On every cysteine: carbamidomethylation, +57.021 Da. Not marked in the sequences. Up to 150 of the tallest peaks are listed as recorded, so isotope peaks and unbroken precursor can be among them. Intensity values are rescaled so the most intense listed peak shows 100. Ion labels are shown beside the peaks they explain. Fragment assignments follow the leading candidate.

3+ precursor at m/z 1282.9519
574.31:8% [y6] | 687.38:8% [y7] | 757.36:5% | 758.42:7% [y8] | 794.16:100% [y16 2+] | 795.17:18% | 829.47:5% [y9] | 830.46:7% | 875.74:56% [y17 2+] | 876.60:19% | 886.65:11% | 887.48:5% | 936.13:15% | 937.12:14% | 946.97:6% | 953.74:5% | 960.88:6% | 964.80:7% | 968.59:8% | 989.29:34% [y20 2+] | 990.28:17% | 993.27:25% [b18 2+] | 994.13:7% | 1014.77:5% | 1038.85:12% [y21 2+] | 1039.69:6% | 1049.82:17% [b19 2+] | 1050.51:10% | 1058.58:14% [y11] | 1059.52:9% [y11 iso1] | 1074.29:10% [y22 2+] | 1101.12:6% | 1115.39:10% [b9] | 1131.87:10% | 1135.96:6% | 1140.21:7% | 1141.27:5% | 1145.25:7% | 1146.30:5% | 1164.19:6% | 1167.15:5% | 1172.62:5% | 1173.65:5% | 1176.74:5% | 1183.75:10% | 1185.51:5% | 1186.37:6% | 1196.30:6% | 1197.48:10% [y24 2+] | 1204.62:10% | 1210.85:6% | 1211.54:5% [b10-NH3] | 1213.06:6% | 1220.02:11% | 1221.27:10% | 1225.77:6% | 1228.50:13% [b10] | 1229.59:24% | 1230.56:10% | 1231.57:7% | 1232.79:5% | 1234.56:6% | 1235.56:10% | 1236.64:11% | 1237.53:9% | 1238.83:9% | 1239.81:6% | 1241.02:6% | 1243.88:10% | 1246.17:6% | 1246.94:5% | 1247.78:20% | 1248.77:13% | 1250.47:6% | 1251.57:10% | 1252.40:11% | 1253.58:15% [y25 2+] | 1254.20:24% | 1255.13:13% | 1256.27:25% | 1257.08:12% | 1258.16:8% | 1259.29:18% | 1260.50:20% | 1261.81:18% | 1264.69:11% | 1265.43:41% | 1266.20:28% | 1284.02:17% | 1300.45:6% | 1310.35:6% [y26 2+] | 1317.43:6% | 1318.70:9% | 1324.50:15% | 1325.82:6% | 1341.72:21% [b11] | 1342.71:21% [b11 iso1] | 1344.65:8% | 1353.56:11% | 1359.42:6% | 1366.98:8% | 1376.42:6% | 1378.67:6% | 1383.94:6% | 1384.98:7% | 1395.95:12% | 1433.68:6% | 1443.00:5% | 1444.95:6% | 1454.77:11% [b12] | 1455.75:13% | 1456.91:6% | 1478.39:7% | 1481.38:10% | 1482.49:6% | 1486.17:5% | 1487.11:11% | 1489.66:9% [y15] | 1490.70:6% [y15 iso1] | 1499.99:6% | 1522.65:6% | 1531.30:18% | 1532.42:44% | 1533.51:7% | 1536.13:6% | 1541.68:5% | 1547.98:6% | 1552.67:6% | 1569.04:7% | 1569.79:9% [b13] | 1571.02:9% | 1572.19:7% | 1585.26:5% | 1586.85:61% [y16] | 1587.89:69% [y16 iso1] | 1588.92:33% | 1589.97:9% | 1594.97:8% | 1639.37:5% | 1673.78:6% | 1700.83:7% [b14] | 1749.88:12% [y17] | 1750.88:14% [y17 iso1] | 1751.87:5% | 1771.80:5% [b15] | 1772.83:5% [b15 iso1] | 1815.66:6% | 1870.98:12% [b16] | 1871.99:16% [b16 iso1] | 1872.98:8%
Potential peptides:
* FAPFDQDFFLILDMAVGGLYPGFNINDAAIAEGAAR - 0.90
PTMs: none | Formula: C179H260N42O51S | Precursor error: -11.0 ppm | Intensity explained: 36% | Bonds covered: 17 of 35 | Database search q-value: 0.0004 | Measured neutral mass: 3845.834 Da | Residues whose order the peaks leave open: F1-F9, G22-I25, N26-D27, A31-R36

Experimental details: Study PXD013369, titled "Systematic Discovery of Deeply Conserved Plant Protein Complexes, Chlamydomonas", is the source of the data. The specimen is from Chlamydomonas reinhardtii. Digestion protease: trypsin. Low-resolution MS/MS; allow 0.5 m/z on fragment masses.